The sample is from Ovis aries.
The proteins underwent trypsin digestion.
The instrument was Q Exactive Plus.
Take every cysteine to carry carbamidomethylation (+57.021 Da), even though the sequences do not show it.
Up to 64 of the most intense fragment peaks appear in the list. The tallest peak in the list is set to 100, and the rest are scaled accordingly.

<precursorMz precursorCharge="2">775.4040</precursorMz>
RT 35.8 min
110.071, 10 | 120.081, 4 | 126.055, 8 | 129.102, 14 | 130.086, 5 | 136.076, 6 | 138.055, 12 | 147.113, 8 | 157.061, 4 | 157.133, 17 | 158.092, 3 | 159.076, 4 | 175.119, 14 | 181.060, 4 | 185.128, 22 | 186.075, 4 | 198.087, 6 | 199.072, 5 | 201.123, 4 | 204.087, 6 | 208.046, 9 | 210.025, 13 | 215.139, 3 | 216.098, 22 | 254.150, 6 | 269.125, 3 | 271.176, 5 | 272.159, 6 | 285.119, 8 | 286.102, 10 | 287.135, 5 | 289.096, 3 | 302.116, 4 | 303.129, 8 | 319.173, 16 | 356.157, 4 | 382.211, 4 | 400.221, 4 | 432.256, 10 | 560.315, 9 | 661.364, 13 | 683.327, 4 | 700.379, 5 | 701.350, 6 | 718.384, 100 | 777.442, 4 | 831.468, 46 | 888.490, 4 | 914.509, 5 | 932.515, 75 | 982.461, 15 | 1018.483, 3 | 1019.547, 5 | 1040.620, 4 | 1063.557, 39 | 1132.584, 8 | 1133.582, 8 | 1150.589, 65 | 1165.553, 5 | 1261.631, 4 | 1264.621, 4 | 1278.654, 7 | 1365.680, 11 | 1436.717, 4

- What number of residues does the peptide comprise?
  15 residues.

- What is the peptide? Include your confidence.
  LASQSMTIGTQIGSR
Confidence: 99%

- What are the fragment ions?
  718.38 y7 | 932.52 y9 | 1150.59 y11 | 831.47 y8 | 1063.56 y10 | 216.10 SQ internal | 185.13 b2 | 157.13 a2 | 319.17 y3 | 175.12 y1 | 661.36 y6 | 1365.68 y13 | 432.26 y4 | 560.32 y5 | 1133.58 y11-H2O 13C | 303.13 SQS internal | 1132.58 y11-H2O | 285.12 SQS-H2O internal | 1278.65 y12 | 272.16 b3 | 198.09 SQ-H2O internal | 254.15 b3-H2O | 700.38 y7-H2O | 287.14 ASQ internal | 914.51 y9-H2O | 382.21 b4-H2O | 400.22 b4 | 1261.63 y12-NH3 | 159.08 AS internal | 1436.72 y14 | 215.14 TI internal | 269.13 ASQ-H2O internal | 158.09 y1-NH3

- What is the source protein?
  Acrosin-binding protein (JEQ12_015028, A0A836D5L5), residues 626 to 640 (other genes whose proteins hold it: 1).

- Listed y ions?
  y1, y3, y4, y5, y6, y7, y8, y9, y10, y11, y12, y13 and y14.

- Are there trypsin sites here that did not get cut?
  The peptide contains none.